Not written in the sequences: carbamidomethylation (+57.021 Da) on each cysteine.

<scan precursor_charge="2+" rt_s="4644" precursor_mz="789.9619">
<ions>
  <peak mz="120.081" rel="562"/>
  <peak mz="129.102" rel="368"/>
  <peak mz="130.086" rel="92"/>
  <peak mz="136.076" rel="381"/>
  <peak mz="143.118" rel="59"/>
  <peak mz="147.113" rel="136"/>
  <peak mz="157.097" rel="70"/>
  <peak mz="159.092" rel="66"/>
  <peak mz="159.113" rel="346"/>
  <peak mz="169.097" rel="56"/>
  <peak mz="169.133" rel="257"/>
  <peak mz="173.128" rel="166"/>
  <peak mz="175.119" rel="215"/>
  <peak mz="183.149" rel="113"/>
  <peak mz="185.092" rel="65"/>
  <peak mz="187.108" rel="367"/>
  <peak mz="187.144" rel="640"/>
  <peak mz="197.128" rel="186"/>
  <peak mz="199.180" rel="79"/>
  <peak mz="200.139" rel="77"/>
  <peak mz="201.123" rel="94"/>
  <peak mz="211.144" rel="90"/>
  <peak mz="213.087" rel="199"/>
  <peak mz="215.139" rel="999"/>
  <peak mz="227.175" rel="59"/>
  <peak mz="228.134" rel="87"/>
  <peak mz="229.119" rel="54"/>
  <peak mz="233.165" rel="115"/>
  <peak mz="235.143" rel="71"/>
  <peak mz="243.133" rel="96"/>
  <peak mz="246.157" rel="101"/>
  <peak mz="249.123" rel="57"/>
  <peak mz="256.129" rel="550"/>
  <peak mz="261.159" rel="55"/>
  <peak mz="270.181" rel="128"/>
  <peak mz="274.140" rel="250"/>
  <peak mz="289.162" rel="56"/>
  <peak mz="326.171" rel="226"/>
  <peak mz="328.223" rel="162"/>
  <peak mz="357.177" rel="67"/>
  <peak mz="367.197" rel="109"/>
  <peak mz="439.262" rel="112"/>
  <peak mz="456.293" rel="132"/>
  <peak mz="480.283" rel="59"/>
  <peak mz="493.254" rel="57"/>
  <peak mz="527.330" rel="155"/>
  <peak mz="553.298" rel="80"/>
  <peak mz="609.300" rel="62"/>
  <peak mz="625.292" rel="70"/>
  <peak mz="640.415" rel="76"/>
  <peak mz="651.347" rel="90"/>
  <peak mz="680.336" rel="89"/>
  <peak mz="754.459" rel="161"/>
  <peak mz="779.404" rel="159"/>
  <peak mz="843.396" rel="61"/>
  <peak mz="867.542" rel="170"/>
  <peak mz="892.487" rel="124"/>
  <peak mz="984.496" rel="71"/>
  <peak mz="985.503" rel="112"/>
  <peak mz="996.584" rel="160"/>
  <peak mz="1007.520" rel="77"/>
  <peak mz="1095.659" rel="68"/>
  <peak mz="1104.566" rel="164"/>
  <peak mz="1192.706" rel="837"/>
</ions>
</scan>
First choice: SVSIPVELNIAPIAR (confidence 0.99)
Mods: none
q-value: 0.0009
Annotation: a_2 159.113, b_2-H2O 169.097, y_1 175.119, b_2 187.108, y_2 246.157, b_3-H2O 256.129, b_3 274.140, int. PVE 326.171, int. ELN 357.177, y_4-NH3 439.262, y_4 456.293, y_5 527.330, int. PVELN 553.298, y_6 640.415, y_7 754.459, y_8 867.542, y_9 996.584, y_10 1095.659, y_11 1192.706

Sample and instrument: Proteins were proteolysed with trypsin. The instrument in this experiment was Q Exactive.